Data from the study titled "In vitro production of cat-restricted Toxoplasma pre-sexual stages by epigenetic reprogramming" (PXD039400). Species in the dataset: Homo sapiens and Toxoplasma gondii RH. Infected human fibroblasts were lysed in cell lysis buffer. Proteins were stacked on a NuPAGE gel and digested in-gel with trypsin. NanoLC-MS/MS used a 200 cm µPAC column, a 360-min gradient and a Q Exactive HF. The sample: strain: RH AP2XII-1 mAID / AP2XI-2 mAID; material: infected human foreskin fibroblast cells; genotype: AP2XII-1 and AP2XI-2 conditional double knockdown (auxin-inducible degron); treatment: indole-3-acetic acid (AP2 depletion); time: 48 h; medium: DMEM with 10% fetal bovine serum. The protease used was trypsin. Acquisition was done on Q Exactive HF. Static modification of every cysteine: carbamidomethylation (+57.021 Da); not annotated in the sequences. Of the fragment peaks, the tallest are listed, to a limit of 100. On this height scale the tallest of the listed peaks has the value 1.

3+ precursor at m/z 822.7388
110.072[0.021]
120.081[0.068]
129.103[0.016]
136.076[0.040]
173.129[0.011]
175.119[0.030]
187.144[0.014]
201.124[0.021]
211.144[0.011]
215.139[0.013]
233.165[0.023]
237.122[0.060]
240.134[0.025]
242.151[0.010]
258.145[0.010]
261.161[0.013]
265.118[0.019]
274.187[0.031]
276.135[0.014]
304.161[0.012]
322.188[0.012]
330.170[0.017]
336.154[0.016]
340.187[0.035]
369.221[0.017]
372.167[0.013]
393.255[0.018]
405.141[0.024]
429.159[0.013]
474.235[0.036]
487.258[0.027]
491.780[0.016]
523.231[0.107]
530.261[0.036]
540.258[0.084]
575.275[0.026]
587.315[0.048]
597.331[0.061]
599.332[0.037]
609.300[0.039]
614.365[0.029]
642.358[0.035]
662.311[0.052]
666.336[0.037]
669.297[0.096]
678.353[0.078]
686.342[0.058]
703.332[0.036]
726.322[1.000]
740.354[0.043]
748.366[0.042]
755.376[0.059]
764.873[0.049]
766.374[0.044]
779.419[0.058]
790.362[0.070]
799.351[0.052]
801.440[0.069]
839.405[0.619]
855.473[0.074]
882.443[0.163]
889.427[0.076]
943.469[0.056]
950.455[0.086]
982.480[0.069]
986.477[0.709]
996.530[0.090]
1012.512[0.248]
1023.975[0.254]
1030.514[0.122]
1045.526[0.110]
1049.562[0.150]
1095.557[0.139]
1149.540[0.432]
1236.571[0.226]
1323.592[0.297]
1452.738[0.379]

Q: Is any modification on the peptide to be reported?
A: Yes: dioxidation on W18.

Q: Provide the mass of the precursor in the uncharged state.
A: 2465.195 Da, found by subtracting 1.00728 from the m/z and multiplying the difference by 3.

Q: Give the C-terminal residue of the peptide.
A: R = arginine.

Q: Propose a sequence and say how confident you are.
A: EKPEIFQASLSSYFLGEW(+31.99)FR (confidence 0.90)

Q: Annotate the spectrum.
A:
120.081  Imm-F
136.076  Imm-Y
173.129  internal-SL-CO
175.119  y1
201.124  internal-SL
233.165  internal-IF-CO
240.134  b2-H2O
258.145  b2
261.161  internal-IF
276.135  internal-FQ
322.188  y2
340.187  internal-PEI
405.141  internal-GEW(+31.99)
487.258  internal-PEIF
523.231  y3-NH3
540.258  y3
575.275  y8(2+)
597.331  b5
662.311  y10(2+)
669.297  y4
726.322  y5
839.405  y6
986.477  y7
1012.512  b9-H2O
1030.514  b9
1149.540  y8
1236.571  y9
1323.592  y10

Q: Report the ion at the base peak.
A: Peak m/z 726.322 -> y5: the last 5 residues (GEWFR), charge 1+.

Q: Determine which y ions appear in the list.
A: y1, y2, y3, y4, y5, y6, y7, y8, y9 and y10.

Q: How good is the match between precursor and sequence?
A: A theoretical m/z of 822.7374 puts the error at +1.7 ppm.

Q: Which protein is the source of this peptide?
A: Rhoptry neck protein RON3 (BN1205_064400, V4YW47, Toxoplasma gondii), residues 1617 to 1636.